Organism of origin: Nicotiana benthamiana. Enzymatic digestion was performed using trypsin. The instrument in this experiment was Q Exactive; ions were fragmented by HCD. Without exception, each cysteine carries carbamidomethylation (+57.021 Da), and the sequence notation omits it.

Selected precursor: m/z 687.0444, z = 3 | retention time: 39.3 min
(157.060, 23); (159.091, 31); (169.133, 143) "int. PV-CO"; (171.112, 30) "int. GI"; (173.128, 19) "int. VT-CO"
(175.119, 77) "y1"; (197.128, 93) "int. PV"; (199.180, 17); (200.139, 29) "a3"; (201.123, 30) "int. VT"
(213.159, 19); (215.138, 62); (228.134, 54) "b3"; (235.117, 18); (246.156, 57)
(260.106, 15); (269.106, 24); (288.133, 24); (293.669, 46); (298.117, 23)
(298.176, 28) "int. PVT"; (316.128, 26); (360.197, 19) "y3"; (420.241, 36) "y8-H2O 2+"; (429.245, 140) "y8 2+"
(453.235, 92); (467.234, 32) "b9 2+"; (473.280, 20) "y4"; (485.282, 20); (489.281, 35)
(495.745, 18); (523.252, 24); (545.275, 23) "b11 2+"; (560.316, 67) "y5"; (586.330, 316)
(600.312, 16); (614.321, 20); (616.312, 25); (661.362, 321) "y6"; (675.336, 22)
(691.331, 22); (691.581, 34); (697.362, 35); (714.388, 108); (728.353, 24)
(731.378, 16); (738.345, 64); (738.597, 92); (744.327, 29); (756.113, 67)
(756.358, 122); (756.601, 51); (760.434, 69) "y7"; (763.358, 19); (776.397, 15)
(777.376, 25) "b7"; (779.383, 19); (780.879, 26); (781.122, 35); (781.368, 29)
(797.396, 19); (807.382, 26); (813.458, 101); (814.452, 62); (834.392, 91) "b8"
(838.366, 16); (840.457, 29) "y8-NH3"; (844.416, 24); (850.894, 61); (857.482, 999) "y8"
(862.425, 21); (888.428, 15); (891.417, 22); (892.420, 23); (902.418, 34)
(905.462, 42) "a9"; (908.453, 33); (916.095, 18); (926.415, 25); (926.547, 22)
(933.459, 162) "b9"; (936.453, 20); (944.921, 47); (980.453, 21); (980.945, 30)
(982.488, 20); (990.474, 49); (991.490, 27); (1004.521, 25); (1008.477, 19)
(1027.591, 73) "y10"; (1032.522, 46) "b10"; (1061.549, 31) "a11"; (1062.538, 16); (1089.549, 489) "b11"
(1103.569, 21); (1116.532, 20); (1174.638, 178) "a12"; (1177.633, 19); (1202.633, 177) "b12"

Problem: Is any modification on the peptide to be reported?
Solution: The answer is no.

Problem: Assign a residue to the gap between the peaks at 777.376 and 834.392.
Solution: The residue mass of glycine (G) is 57.021, which matches the gap of 57.016.

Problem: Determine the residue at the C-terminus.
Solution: Arginine (R).

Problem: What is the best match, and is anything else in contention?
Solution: {"AGVDRMFGVVGIPVTSLANR": 0.99}

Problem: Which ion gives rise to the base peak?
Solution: The ion observed at m/z 857.482 is y8. It represents the last 8 residues (PVTSLANR), charge 1+.

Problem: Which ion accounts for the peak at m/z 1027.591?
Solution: The annotation at m/z 1027.591 is y10, which stands for the last 10 residues (GIPVTSLANR), charge 1+.